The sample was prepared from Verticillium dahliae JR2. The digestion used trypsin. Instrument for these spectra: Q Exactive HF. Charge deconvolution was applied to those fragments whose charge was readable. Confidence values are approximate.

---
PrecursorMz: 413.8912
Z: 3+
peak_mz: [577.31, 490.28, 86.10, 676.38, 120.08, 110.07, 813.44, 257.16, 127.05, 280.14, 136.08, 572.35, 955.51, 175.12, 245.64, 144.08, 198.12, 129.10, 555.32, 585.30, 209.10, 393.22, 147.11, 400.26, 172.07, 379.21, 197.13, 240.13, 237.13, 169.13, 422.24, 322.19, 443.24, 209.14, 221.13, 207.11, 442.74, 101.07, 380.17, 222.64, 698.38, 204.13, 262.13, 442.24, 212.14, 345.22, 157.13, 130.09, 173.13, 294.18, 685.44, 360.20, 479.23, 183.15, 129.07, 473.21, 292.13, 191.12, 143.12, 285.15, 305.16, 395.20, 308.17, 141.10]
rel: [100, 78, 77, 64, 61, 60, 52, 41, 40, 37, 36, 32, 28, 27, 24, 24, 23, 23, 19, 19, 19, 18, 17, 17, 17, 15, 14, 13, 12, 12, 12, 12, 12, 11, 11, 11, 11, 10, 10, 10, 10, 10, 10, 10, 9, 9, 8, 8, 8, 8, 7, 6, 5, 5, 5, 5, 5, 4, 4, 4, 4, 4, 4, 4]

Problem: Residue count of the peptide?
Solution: Number of residues: 11.

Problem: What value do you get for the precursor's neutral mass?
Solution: With 1.00728 as the proton mass, (m/z − 1.00728) × 3 = 1238.652 Da.

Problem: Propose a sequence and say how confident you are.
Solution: (+57.02)-NLAAHVSPAFR
Chance of being right: 85%

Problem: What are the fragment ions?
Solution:
y1+: 175.12
y2+: 322.19
y3+: 393.22
y4+: 490.28
y4++: 245.64
y5+: 577.31
y6+: 676.38
y7+: 813.44
y8++: 442.74
y9+: 955.51
b1+: 172.07
b2+: 285.15
y2-NH3+: 305.16
a1+: 144.08
a2+: 257.16
AH internal: 209.10
HV-CO internal: 209.14
HV internal: 237.13
AAH internal: 280.14
AHV internal: 308.17
AAHV internal: 379.21
L/I immonium: 86.10
H immonium: 110.07
F immonium: 120.08
y8++ M+1: 443.24

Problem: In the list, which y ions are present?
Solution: y1, y2, y3, y4, y5, y6, y7, y8 and y9.